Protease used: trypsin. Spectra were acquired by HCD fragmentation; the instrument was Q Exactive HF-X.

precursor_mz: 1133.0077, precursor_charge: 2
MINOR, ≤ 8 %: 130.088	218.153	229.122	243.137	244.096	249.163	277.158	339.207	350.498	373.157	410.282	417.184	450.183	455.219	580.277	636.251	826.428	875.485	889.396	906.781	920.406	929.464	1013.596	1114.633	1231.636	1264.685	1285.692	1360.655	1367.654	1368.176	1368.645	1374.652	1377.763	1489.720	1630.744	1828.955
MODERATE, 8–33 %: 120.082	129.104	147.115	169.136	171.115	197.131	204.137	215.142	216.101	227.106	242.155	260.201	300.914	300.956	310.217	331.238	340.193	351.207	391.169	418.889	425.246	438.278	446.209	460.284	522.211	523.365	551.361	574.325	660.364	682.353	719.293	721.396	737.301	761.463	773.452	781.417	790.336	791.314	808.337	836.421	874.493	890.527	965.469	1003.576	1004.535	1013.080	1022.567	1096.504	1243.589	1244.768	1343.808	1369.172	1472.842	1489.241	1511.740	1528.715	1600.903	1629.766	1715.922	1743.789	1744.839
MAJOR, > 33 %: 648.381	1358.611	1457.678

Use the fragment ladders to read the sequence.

The precursor ion at m/z 1133.0077 carries charge 2+, so its neutral mass is 2264.001 Da.

y-ion ladder, read starting at the C-terminus, from H2O plus a proton (19.018):
y1 147.115: +128.097 = K
y2 260.201: +113.086 = L/I
y3 331.238: +71.037 = A
y4 460.284: +129.046 = E
y5 574.325: +114.041 = N
y6 721.396: +147.071 = F
y7 836.421: +115.025 = D
y8 965.469: +129.048 = E
y9 1096.504: +131.035 = M
y10 1243.589: +147.085 = F
y11 1358.611: +115.022 = D
y12 1457.678: +99.067 = V
y13 1528.715: +71.037 = A
y14 1629.766: +101.051 = T
y15 1743.789: +114.023 = N
Remaining mass between the last y ion and MH+: 521.22 = an unassigned stretch

b ions, from the N-terminus, starting at a proton (1.007):
b 391.169: +390.162 = an unassigned stretch
b 522.211: +131.042 = M
b 636.251: +114.040 = N
b 737.301: +101.050 = T
b 808.337: +71.036 = A

Combined: {390.162}MNTAVDFMEDFNEALK. These steps give only the mass of each gap. Any L could be I.

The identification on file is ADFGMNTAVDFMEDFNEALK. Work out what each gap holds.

Gap 390.162 -> ADFG (390.154)
Peptide mass: 2263.977 Da (calculated).

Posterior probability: 98%
Peak labels: 120.082 is imm. F, 129.104 is y1-H2O+, 130.088 is y1-NH3+, 147.115 is y1+, 260.201 is y2+, 331.238 is y3+, 373.157 is b4-H2O+, 391.169 is b4+, 450.183 is int. FGMN, 460.284 is y4+, 522.211 is b5+, 574.325 is y5+, 636.251 is b6+, 719.293 is b7-H2O+, 721.396 is y6+, 737.301 is b7+, 790.336 is b8-H2O+, 791.314 is b8-NH3+, 808.337 is b8+, 836.421 is y7+, 889.396 is b9-H2O+, 965.469 is y8+, 1096.504 is y9+, 1243.589 is y10+, 1358.611 is y11+, 1457.678 is y12+, 1528.715 is y13+, 1629.766 is y14+, 1743.789 is y15+